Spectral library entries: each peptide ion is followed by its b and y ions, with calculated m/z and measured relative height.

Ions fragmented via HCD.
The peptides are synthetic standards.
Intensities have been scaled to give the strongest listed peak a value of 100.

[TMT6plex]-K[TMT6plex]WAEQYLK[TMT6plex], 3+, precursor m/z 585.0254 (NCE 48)
294.218	59	b1 2+
376.276	100	y1
387.257	42	b2 2+
422.776	35	b3 2+
487.297	51	b4 2+
489.360	47	y2
551.326	35	b5 2+
587.428	28	b1
632.858	3	b6 2+
652.423	21	y3
773.507	8	b2
780.482	7	y4
844.545	6	b3
909.524	4	y5
973.587	10	b4
980.561	4	y6
1101.646	5	b5
1166.641	3	y7

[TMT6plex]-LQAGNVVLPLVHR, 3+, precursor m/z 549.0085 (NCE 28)
175.119	2	y1
311.195	33	y5 2+
312.178	2	y2
367.737	11	y6 2+
411.246	5	y3
417.271	2	y7 2+
471.313	5	b2
524.330	4	y4
542.350	5	b3
599.371	5	b4
621.383	100	y5
713.414	45	b5
734.467	35	y6
812.483	43	b6
833.536	22	y7
911.551	28	b7
932.604	1	y8
1024.635	8	b8

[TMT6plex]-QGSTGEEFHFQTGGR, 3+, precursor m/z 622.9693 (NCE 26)
401.701	75	y7 2+
475.236	75	y8 2+
518.268	50	y5
601.786	75	b9 2+
665.337	100	y6
675.320	25	b10 2+
789.394	25	b6
802.395	50	y7
918.437	75	b7
1065.505	50	b8

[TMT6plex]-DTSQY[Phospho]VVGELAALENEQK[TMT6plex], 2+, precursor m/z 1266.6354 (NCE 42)
345.197	100	b1
376.276	79	y1
446.245	51	b2
504.334	52	y2
533.277	54	b3
661.335	87	b4
747.420	35	y4
904.365	71	b5
989.547	12	y6
1003.434	31	b6
1060.584	15	y7
1102.502	10	b7
1131.621	16	y8
1244.705	8	y9
1288.566	14	b9
1430.769	7	y11
1529.837	6	y12

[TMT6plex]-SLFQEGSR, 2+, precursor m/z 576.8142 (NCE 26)
175.119	35	y1
262.151	12	y2
317.202	16	b1
319.172	91	y3
430.286	21	b2
448.215	6	y4
705.413	28	b4
723.342	18	y6
834.456	100	b5
836.426	21	y7
891.477	23	b6
978.509	38	b7

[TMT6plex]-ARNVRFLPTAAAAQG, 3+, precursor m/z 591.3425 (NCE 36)
204.098	15	y2
275.135	3	y3
413.764	2	b5 2+
487.298	2	b6 2+
543.840	4	b7 2+
592.367	2	b8 2+
642.891	10	b9 2+
678.409	41	b10 2+
713.928	95	b11 2+
749.446	100	b12 2+
784.965	45	b13 2+

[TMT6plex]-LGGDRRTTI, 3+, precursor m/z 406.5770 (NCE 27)
132.102	9	y1
323.703	100	y5 2+
343.254	3	b1
381.217	12	y6 2+
400.276	6	b2
438.238	6	y8 2+
457.297	9	b3
490.298	3	y4
543.815	6	b8 2+
572.324	47	b4

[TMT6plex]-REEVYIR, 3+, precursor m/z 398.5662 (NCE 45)
175.119	100	y1
193.639	15	b1 2+
288.203	15	y2
322.682	45	b3 2+
372.216	5	b4 2+
386.271	3	b1
451.266	22	y3
453.748	1	b5 2+
550.335	10	y4
644.357	11	b3
679.377	2	y5
743.425	2	b4
808.420	5	y6

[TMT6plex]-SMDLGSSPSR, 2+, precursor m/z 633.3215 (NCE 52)
175.119	45	y1
262.151	2	y2
317.202	32	b1
359.204	16	y3
446.236	6	y4
448.243	14	b2
533.268	4	y5
563.270	100	b3
590.289	6	y6
676.354	12	b4
703.373	18	y7
733.375	17	b5
820.407	5	b6

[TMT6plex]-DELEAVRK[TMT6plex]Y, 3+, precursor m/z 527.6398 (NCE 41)
182.081	3	y1
345.197	29	b1
348.224	2	y3 2+
397.758	2	y4 2+
433.276	35	y5 2+
474.240	74	b2
497.798	6	y6 2+
521.790	10	b7 2+
539.339	45	y2
554.340	23	y7 2+
587.324	62	b3
618.861	40	y8 2+
695.440	3	y3
716.366	100	b4
787.404	54	b5
794.509	4	y4
865.546	4	y5
886.472	15	b6
994.588	3	y6
1042.573	3	b7

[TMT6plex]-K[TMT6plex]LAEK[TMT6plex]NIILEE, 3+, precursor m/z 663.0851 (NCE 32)
148.060	24	y1
277.103	19	y2
294.218	14	b1 2+
350.760	24	b2 2+
386.278	24	b3 2+
390.187	14	y3
450.800	19	b4 2+
587.428	5	b1
629.429	14	b5 2+
686.450	76	b6 2+
742.992	100	b7 2+
799.534	100	b8 2+
856.076	48	b9 2+
920.597	14	b10 2+

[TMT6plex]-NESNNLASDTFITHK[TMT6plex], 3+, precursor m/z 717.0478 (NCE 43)
257.171	38	y2 2+
307.695	13	y3 2+
344.213	19	b1
364.237	3	y4 2+
376.276	100	y1
437.771	1	y5 2+
473.256	30	b2
513.335	52	y2
560.288	18	b3
614.382	45	y3
674.331	38	b4
727.466	11	y4
788.374	80	b5
874.535	4	y5
901.458	17	b6
903.465	1	y14 2+
972.495	10	b7
975.582	2	y6
1059.527	2	b8
1174.554	7	b9
1177.641	2	y8
1248.679	1	y9
1275.601	2	b10